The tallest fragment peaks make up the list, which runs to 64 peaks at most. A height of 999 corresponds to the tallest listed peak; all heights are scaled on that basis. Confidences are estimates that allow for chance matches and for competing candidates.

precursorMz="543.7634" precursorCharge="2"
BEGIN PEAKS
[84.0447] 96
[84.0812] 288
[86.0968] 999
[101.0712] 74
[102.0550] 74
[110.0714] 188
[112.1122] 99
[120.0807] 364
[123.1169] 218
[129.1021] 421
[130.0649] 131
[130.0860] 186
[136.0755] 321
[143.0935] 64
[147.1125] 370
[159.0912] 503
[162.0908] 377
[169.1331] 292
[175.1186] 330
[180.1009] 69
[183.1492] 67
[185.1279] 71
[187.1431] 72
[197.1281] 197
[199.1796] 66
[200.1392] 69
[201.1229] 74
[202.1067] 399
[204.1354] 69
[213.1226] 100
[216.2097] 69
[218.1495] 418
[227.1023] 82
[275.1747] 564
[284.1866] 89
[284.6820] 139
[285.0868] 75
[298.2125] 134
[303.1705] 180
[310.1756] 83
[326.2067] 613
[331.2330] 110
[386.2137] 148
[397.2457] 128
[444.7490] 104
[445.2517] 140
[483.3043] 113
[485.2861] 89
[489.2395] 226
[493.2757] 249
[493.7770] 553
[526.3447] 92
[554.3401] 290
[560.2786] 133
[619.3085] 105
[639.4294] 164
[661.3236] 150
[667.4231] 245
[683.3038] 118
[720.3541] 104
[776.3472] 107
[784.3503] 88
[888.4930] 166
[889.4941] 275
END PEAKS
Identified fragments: 86.0968 imm(L/I) | 275.1747 a2 | 129.1021 y1-H2O | 147.1125 y1 | 136.0755 imm(Y) | 84.0812 imm(K-NH3) | 130.0860 y1-NH3 | 303.1705 b2 | 683.3038 y5 | 619.3085 y5-CH4SO | 720.3541 y6-CH4SO | 112.1122 a1 | 84.0447 imm(E-H2O) | 784.3503 y6 | 310.1756 y2 | 102.0550 imm(E)
Putative peptide: (+26)-IYTPM(ox)EYK
Confidence in the match: uncertain
Neutral mass: 1085.512 Da

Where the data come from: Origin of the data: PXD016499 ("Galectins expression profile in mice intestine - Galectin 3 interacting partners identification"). The analysed material came from Mus musculus. Peptides were generated by digestion with trypsin. Frag. method: HCD.